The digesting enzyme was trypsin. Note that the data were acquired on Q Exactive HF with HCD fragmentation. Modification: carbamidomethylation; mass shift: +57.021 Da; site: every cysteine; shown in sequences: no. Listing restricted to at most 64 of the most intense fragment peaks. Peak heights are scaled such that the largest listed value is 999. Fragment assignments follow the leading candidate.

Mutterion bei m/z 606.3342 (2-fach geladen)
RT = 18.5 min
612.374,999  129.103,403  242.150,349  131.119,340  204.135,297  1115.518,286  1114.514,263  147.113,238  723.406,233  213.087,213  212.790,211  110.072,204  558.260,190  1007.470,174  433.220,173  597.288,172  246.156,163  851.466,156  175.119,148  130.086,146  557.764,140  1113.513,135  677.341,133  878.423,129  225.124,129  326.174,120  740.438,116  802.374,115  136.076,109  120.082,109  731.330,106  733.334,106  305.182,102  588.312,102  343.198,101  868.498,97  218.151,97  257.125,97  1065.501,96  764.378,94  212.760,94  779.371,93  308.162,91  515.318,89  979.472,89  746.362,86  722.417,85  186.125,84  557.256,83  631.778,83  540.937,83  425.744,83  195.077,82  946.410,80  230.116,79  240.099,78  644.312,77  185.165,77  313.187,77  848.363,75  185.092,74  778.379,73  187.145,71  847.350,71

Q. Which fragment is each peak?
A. {"y1 +K": 147.113, "y2 +A": 218.151, "y3 +S": 305.182, "y5 +PI": 515.318, "y6 +P": 612.374, "y7 +Q": 740.438, "y8 +Q": 868.498, "y1-H2O": 129.103, "y1-NH3": 130.086, "y7-H2O": 722.417, "y7-NH3": 723.406, "y8-NH3": 851.466, "y8-H2O++": 425.744, "b2-H2O": 213.087, "b3-H2O": 326.174, "internal TLQ": 343.198}

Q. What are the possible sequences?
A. ETLQQPPISAK
Probability correct: 99%
Competing matches: n/a